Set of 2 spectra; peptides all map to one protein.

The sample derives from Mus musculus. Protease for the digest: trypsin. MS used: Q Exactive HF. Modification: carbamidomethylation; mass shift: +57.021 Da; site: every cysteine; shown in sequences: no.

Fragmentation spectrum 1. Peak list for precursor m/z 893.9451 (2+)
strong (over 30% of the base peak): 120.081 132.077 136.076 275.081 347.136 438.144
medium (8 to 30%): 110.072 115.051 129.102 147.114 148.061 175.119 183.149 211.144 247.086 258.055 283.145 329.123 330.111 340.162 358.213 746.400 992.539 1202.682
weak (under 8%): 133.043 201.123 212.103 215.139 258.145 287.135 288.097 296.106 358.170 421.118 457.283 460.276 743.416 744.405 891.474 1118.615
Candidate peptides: {"NCYFPIFVSQAALEK": "firm"}
Peak labels:
  147.114 y1
  460.276 y4
  746.400 y7
  992.539 y9
  1202.682 y11
  275.081 b2
  438.144 b3
  129.102 y1-H2O
  258.145 y2-H2O
  258.055 b2-NH3
  421.118 b3-NH3
  247.086 a2
  183.149 int PI-CO
  211.144 int PI
  287.135 int SQA
  358.170 int SQAA
  358.213 int FPI
  457.283 int PIFV
  120.081 immonium F
  133.043 immonium C(cam)
  136.076 immonium Y

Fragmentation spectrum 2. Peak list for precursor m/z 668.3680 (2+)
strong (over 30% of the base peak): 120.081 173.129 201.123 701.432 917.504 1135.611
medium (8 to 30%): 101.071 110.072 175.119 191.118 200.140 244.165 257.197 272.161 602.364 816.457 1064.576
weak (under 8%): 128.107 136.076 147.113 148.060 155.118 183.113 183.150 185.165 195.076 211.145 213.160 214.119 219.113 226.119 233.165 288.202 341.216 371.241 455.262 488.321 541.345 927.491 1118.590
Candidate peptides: {"TVAFTDVNSILR": "firm"}
Peak labels:
  175.119 y1
  288.202 y2
  488.321 y4
  602.364 y5
  701.432 y6
  816.457 y7
  917.504 y8
  1064.576 y9
  1135.611 y10
  201.123 b2
  272.161 b3
  1118.590 y10-NH3
  183.113 b2-H2O
  173.129 a2
  244.165 a3
  191.118 int AF-CO
  214.119 int VN
  219.113 int AF
  120.081 immonium F

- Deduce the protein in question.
  Bifunctional glutamate/proline--tRNA ligase (Eprs1, Q8CGC7).